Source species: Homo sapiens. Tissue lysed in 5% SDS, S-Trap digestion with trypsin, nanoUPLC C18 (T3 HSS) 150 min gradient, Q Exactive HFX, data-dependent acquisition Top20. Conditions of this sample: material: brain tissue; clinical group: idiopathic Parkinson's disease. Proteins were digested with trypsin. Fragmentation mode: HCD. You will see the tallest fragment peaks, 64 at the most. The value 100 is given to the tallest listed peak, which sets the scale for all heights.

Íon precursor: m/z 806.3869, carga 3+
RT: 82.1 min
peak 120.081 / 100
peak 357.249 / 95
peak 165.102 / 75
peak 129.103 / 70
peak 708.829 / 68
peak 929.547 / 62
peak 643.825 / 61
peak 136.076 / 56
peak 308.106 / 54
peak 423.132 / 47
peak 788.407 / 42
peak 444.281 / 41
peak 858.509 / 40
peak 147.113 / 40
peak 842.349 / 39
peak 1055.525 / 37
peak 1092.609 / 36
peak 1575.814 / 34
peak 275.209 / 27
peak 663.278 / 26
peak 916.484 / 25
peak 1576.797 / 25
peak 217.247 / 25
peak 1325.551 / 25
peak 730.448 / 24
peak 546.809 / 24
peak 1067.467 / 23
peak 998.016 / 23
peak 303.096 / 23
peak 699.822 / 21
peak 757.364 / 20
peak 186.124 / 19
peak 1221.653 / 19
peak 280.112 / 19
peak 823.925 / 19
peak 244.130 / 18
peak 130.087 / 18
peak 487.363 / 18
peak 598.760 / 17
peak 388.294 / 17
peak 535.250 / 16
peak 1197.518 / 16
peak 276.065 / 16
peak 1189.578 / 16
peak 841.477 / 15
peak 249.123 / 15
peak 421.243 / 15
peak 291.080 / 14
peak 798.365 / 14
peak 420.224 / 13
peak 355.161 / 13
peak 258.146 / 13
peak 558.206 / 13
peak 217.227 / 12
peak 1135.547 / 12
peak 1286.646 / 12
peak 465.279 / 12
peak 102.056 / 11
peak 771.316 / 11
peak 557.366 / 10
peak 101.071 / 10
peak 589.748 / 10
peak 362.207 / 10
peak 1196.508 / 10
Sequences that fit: {"FC(cam)DYGKAPGAEEYAQQDVLKK": 0.99}
Molecular formula: C107H161N27O35S; Theoretical neutral mass: 2416.1369 Da; Precursor error: +0.8 ppm; Share of listed intensity explained: 66%; Cleavages seen: 16 of 20; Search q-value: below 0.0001; Protein: 2',3'-cyclic-nucleotide 3'-phosphodiesterase (CNP, P09543); Position in protein: 256-276; Protein's organism: Homo sapiens
Peak identities: 101.071 -> Q immonium | 102.056 -> E immonium | 120.081 -> F immonium | 129.103 -> y(1)-H2O | 130.087 -> y(1)-NH3 | 136.076 -> Y immonium | 147.113 -> y(1) | 186.124 -> int GK | 275.209 -> y(2) | 276.065 -> int C(cam)D | 280.112 -> a(2) | 308.106 -> b(2) | 355.161 -> int PGAE | 388.294 -> y(3) | 420.224 -> int YGKA | 421.243 -> y(7)-NH3 2+ | 423.132 -> b(3) | 465.279 -> y(8) 2+ | 487.363 -> y(4) | 546.809 -> y(9) 2+ | 589.748 -> b(11)-H2O 2+ | 598.760 -> b(11) 2+ | 663.278 -> b(12) 2+ | 730.448 -> y(6) | 757.364 -> y(20) 3+ | 771.316 -> b(6) | 788.407 -> y(14) 2+ | 823.925 -> y(15) 2+ | 841.477 -> y(7)-NH3 | 842.349 -> b(7) | 858.509 -> y(7) | 916.484 -> y(17) 2+ | 929.547 -> y(8) | 998.016 -> y(18) 2+ | 1055.525 -> y(19) 2+ | 1067.467 -> b(10) | 1092.609 -> y(9) | 1135.547 -> y(20) 2+ | 1196.508 -> b(11) | 1221.653 -> y(10) | 1325.551 -> b(12) | 1575.814 -> y(14)